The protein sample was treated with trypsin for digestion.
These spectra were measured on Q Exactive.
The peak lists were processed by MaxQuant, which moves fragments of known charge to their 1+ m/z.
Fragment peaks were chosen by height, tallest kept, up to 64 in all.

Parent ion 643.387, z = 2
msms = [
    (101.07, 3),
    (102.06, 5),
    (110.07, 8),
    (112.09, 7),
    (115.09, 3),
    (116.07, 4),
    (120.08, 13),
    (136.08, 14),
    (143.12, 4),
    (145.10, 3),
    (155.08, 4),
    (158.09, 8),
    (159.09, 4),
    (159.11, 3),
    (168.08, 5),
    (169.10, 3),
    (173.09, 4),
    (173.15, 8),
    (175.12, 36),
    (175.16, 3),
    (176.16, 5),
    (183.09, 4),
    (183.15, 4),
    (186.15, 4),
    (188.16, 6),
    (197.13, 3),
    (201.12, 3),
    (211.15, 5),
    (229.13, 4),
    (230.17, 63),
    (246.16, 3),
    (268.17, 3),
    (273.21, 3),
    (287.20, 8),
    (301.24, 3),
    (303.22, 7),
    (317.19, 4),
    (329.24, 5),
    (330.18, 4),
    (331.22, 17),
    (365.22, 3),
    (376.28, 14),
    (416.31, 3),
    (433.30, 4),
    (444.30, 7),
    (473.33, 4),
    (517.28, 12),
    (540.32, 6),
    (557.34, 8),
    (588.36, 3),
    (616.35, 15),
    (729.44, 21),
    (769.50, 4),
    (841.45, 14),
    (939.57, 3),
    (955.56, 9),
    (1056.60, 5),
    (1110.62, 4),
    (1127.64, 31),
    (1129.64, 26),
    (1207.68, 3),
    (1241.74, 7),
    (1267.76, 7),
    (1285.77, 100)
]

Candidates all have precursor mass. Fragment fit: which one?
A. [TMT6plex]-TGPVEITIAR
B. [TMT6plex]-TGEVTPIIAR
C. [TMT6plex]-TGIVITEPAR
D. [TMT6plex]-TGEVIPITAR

D = [TMT6plex]-TGEVIPITAR. Matched fragment ions of the b and y series: 4 for A, 7 for B, 4 for C and 10 for D.

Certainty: 0.99
Marked peaks: immonium E = 102.06, immonium R-17 = 112.09, y1-17 = 158.09, y1 = 175.12, y2-17 = 229.13, cleaved tag = 230.17, y2 = 246.16, a1 = 303.22, y3-17 = 330.18, b1 = 331.22, b3 = 517.28, y5-17 = 540.32, y5 = 557.34, a4 = 588.36, b4 = 616.35, b5 = 729.44, y7 = 769.50, b7 = 939.57, y9 = 955.56, parent = 1285.77